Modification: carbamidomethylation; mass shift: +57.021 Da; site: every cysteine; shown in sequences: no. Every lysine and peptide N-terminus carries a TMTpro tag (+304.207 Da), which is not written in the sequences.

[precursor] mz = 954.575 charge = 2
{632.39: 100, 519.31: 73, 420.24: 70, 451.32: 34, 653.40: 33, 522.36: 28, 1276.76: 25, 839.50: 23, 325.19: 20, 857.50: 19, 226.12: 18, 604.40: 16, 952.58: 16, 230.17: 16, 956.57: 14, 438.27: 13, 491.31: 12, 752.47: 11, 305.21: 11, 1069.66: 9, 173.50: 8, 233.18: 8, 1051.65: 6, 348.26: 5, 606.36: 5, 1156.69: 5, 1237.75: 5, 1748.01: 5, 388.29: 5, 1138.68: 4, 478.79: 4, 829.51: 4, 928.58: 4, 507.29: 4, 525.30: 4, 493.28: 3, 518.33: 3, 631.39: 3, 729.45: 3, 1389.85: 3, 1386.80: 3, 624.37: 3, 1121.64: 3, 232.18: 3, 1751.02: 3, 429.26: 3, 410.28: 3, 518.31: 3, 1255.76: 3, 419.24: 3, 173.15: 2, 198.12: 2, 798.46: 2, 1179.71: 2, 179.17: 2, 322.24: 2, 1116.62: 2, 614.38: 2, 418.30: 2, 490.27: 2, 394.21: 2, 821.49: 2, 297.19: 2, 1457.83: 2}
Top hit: DVLPQVLSVMAK
Confidence: 99%
Not ruled out: nothing close
PTMs: only the fixed ones | Monoisotopic mass: 1907.1411 Da | Bonds covered: 11 of 11 | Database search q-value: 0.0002 | Observed mass: 1907.135 Da | Residues whose order the peaks leave open: none
Peak assignments:
{632.39: 100 b3, 519.31: 73 b2, 420.24: 70 b1, 451.32: 34 y1, 653.40: 33 y3, 522.36: 28 y2, 1276.76: 25 y9, 839.50: 23 y5, 325.19: 20 int. PQV, 857.50: 19 b5, 226.12: 18 int. PQ, 604.40: 16 a3, 952.58: 16 y6, 230.17: 16 unassigned, 956.57: 14 b6, 438.27: 13 int. VLPQ, 491.31: 12 a2, 752.47: 11 y4, 305.21: 11 tag ion, 1069.66: 9 b7, 173.50: 8 unassigned, 233.18: 8 unassigned, 1051.65: 6 y7, 348.26: 5 unassigned, 606.36: 5 unassigned, 1156.69: 5 b8, 1237.75: 5 b9-18, 1748.01: 5 unassigned, 388.29: 5 unassigned, 1138.68: 4 b8-18, 478.79: 4 unassigned, 829.51: 4 a5, 928.58: 4 a6, 507.29: 4 unassigned, 525.30: 4 int. PQVLS, 493.28: 3 unassigned, 518.33: 3 unassigned, 631.39: 3 unassigned, 729.45: 3 b4, 1389.85: 3 y10, 1386.80: 3 b10, 624.37: 3 int. PQVLSV, 1121.64: 3 unassigned, 232.18: 3 unassigned, 1751.02: 3 unassigned, 429.26: 3 unassigned, 410.28: 3 unassigned, 518.31: 3 unassigned, 1255.76: 3 b9, 419.24: 3 unassigned, 173.15: 2 unassigned, 198.12: 2 int. PQ-28, 798.46: 2 unassigned, 1179.71: 2 y8, 179.17: 2 unassigned, 322.24: 2 unassigned, 1116.62: 2 unassigned, 614.38: 2 b3-18, 418.30: 2 unassigned, 490.27: 2 unassigned, 394.21: 2 unassigned, 821.49: 2 y5-18, 297.19: 2 unassigned, 1457.83: 2 b11}

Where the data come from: Sample origin: Rattus norvegicus. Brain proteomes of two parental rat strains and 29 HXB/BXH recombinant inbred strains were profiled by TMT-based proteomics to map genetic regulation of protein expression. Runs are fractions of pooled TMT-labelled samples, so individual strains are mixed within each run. Conditions of this sample: material: whole brain. Digestion: trypsin. Mass spectrometer Orbitrap Fusion, fragmentation HCD.